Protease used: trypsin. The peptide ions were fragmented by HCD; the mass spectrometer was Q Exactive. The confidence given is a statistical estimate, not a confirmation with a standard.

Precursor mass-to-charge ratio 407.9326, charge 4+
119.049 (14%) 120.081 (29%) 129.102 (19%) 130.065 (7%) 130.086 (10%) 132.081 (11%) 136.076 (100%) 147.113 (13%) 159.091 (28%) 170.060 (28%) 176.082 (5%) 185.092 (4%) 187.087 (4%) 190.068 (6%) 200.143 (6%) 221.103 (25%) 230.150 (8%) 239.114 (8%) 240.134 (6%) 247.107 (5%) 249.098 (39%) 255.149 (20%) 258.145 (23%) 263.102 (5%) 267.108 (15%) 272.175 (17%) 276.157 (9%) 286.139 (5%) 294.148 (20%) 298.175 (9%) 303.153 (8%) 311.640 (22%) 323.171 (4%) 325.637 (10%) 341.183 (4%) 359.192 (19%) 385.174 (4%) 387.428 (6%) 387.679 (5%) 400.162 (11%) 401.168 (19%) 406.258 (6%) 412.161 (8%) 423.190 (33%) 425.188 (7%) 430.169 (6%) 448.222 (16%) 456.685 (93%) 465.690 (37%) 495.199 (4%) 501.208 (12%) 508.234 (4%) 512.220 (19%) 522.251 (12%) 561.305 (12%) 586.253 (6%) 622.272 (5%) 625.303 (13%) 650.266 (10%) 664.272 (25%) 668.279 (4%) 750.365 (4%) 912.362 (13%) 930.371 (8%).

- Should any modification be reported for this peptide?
  Yes. To be listed: oxidation on M10.

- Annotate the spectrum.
  147.113 (y1+ +K), 276.157 (y2+ +E), 423.190 (y3+ +M(ox)), 586.253 (y4+ +Y), 267.108 (b2+ +EH), 430.169 (b3+ +Y), 668.279 (b5+ +TH), 930.371 (b7+ +FD), 465.690 (b7++), 129.102 (y1-H2O+), 130.086 (y1-NH3+), 258.145 (y2-H2O+), 359.192 (y3-CH4SO+), 750.365 (y6-CH4SO+), 249.098 (b2-H2O+), 412.161 (b3-H2O+), 650.266 (b5-H2O+), 325.637 (b5-H2O++), 912.362 (b7-H2O+), 456.685 (b7-H2O++), 239.114 (a2+), 263.102 (FD internal), 400.162 (HFD internal), 501.208 (THFD internal), 120.081 (imm. F), 136.076 (imm. Y)

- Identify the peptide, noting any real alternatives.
  EHYTHFDLYM(ox)EK
Estimated confidence: 99%

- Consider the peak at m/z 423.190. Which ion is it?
  The peak at m/z 423.190 is assigned to y3+, which represents the last 3 residues (MEK), charge 1+.

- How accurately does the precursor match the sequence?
  Computed m/z 407.9317, giving +2.2 ppm error.

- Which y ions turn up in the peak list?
  y1, y2, y3 and y4.